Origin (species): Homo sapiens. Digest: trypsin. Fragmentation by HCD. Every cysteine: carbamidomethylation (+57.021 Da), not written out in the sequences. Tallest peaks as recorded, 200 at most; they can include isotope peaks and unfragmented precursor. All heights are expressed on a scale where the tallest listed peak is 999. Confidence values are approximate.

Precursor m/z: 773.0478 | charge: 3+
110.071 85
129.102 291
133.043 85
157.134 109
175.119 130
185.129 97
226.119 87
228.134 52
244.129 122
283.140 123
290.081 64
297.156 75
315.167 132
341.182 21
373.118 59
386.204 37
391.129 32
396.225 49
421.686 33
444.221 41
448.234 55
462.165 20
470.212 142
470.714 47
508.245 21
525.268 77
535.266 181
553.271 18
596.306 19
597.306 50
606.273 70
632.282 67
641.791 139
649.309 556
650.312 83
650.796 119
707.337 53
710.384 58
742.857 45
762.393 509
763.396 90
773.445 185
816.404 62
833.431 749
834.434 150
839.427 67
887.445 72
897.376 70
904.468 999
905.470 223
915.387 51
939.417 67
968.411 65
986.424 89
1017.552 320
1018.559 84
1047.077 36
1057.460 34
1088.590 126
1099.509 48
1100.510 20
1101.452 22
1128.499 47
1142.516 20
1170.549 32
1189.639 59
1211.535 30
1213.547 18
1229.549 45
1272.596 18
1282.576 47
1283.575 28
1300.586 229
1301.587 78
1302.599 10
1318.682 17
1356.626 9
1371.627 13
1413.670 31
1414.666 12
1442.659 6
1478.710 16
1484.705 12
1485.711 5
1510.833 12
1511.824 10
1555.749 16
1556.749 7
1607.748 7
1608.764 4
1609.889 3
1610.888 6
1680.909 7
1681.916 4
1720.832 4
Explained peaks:
175.12 y1
448.23 y3
535.27 y4
649.31 y5
762.39 y6
833.43 y7
904.47 y8
1017.55 y9
1088.59 y10
1189.64 y11
1318.68 y12
1478.71 y13
1607.75 y14
1720.83 y15
244.13 b2
315.17 b3
710.38 b7
839.43 b8
1128.50 b10
1229.55 b11
1300.59 b12
650.80 b12²⁺
1413.67 b13
707.34 b13²⁺
1484.71 b14
742.86 b14²⁺
1555.75 b15
632.28 y5-NH3
816.40 y7-NH3
887.45 y8-NH3
444.22 y8-NH3²⁺
226.12 b2-H2O
297.16 b3-H2O
1211.54 b11-H2O
606.27 b11-H2O²⁺
1282.58 b12-H2O
641.79 b12-H2O²⁺
1100.51 a10
1272.60 a12
157.13 internal AI-CO
185.13 internal AI
228.13 internal LN
283.14 internal PGQ
290.08 internal EC
373.12 internal CET-H2O
386.20 internal ALNS
391.13 internal CET
396.23 internal PGQL
462.17 internal CETA
525.27 internal PGQLE
133.04 immonium C(cam)
650.31 y5 M+1
763.40 y6 M+1
834.43 y7 M+1
905.47 y8 M+1
1018.56 y9 M+1
1283.58 b12-H2O M+1
1301.59 b12 M+1
1302.60 b12 M+2
1414.67 b13 M+1
1485.71 b14 M+1
1556.75 b15 M+1
1608.76 y14 M+1
Candidate: DKAPGQLECETAIAALNSCLR
Confidence in the match: near certain
Share of listed intensity explained: 82% | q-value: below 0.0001 | Protein match: Talin-1 (TLN1, Q9Y490) | Order not shown by the fragments: D1-K2, P4-Q6, C19-L20